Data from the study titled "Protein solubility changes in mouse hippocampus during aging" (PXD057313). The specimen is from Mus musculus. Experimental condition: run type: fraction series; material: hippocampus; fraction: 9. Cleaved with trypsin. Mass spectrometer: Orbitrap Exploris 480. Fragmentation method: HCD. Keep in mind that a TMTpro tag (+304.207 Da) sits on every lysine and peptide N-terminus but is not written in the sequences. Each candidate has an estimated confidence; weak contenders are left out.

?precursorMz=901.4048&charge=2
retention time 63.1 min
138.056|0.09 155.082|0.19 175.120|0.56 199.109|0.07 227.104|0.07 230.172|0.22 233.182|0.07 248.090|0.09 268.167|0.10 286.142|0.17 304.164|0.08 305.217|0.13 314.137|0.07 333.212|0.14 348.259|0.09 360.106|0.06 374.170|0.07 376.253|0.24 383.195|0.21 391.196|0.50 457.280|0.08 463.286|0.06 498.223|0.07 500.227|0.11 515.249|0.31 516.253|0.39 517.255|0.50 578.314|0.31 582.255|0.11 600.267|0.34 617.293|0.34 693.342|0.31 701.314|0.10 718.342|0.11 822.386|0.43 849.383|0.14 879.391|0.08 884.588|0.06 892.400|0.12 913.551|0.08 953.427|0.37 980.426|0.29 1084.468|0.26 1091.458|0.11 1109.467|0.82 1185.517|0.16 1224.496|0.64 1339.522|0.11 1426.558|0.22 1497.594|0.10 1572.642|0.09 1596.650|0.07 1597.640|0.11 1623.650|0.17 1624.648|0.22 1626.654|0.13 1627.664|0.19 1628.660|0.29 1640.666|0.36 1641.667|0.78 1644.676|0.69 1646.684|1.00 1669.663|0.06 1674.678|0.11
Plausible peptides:
- ASDDEMMTPESER (99%)
Explained intensity: 49%
Bond coverage: 11 of 12
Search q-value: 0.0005
Protein's organism: Mus musculus
Order not fixed by the main ion series: P9-E10
Peak labels:
138.056|0.09 [none] 155.082|0.19 [none] 175.120|0.56 [y1] 199.109|0.07 [TP internal] 227.104|0.07 [PE internal] 230.172|0.22 [none] 233.182|0.07 [none] 248.090|0.09 [none] 268.167|0.10 [none] 286.142|0.17 [none] 304.164|0.08 [y2] 305.217|0.13 [intact tag] 314.137|0.07 [PES internal] 333.212|0.14 [none] 348.259|0.09 [a1] 360.106|0.06 [DDE internal] 374.170|0.07 [y3-NH3] 376.253|0.24 [b1] 383.195|0.21 [none] 391.196|0.50 [y3] 457.280|0.08 [none] 463.286|0.06 [b2] 498.223|0.07 [none] 500.227|0.11 [none] 515.249|0.31 [none] 516.253|0.39 [none] 517.255|0.50 [none] 578.314|0.31 [b3] 582.255|0.11 [none] 600.267|0.34 [y5-NH3] 617.293|0.34 [y5] 693.342|0.31 [b4] 701.314|0.10 [y6-NH3] 718.342|0.11 [y6] 822.386|0.43 [b5] 849.383|0.14 [y7] 879.391|0.08 [none] 884.588|0.06 [none] 892.400|0.12 [parent-H2O^2] 913.551|0.08 [none] 953.427|0.37 [b6] 980.426|0.29 [y8] 1084.468|0.26 [b7] 1091.458|0.11 [y9-H2O] 1109.467|0.82 [y9] 1185.517|0.16 [b8] 1224.496|0.64 [y10] 1339.522|0.11 [y11] 1426.558|0.22 [y12] 1497.594|0.10 [none] 1572.642|0.09 [none] 1596.650|0.07 [none] 1597.640|0.11 [none] 1623.650|0.17 [none] 1624.648|0.22 [none] 1626.654|0.13 [none] 1627.664|0.19 [none] 1628.660|0.29 [none] 1640.666|0.36 [none] 1641.667|0.78 [none] 1644.676|0.69 [none] 1646.684|1.00 [none] 1669.663|0.06 [none] 1674.678|0.11 [none]